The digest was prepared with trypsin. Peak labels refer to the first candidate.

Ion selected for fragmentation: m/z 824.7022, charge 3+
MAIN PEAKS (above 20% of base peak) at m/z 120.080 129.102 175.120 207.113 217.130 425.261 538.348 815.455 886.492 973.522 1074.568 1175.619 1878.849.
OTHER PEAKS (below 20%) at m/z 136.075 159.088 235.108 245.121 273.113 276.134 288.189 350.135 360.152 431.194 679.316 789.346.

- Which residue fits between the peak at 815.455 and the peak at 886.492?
  The gap amounts to 71.037; the matching residue is alanine (A) at residue mass 71.037.

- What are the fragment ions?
  120.080 -> imm F | 136.075 -> imm Y | 175.120 -> y1 | 207.113 -> a2 | 235.108 -> b2 | 350.135 -> b3 | 425.261 -> y3 | 431.194 -> int. DPFA | 538.348 -> y4 | 815.455 -> y6 | 886.492 -> y7 | 973.522 -> y8 | 1074.568 -> y9 | 1175.619 -> y10 | 1878.849 -> y17

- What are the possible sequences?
  1) SFDPFADTGDDETTSANYIHIR (prob. 98%)

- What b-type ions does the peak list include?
  b2 and b3.